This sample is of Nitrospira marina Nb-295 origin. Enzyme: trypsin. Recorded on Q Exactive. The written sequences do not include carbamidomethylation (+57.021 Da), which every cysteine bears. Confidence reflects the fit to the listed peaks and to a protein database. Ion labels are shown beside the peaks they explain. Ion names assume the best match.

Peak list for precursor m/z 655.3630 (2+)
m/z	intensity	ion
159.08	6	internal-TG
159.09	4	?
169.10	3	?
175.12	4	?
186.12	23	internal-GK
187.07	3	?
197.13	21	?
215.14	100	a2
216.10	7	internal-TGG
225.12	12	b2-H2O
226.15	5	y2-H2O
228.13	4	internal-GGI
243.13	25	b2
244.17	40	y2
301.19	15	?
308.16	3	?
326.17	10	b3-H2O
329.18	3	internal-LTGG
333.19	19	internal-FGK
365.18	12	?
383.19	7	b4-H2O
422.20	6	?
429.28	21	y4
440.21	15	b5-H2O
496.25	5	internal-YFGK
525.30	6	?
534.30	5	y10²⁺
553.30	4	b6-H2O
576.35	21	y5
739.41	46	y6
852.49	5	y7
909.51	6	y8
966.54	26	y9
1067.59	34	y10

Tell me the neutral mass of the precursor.
1308.711 Da, obtained as 2 × (m/z − 1.00728).

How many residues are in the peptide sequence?
12 residues.

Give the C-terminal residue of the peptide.
Lysine (K)

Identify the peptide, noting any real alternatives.
ELTGGIYFGKPK
Reliability: 99%
Alternative assignments: none found

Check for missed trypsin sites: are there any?
Count: 0.